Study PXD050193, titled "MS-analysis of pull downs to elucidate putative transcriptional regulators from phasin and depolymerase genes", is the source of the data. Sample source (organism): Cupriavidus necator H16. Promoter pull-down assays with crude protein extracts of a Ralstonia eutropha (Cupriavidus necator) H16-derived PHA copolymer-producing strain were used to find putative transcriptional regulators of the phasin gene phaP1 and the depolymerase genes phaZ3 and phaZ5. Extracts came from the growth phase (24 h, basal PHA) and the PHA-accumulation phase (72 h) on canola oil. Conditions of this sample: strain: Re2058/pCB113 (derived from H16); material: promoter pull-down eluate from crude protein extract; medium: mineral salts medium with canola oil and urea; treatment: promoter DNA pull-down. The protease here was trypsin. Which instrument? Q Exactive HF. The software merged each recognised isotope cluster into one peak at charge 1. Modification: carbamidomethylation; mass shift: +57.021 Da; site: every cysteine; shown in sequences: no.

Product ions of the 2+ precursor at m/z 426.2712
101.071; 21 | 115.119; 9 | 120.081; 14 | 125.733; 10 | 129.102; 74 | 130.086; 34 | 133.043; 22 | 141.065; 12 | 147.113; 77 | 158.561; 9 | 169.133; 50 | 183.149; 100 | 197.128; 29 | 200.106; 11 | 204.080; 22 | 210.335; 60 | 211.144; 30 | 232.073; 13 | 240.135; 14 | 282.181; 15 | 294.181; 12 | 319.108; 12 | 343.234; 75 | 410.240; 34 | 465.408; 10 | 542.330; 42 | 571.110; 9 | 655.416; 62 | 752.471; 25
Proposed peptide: VPLAQPVK
Estimated probability: 0.98
Modifications: none
Chemical formula: C40H70N10O10
Monoisotopic mass: 850.5276 Da
Error: +0.2 ppm
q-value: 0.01
Precursor neutral mass: 850.528 Da
Order taken from the database: A4-Q5, P6-V7
Annotated peaks: 101.07 imm Q; 129.10 y1-H2O; 130.09 y1-NH3; 147.11 y1; 169.13 a2; 183.15 int PL-CO; 197.13 b2; 211.14 int PL; 282.18 int PLA; 343.23 y3; 410.24 int PLAQ; 542.33 y5; 655.42 y6; 752.47 y7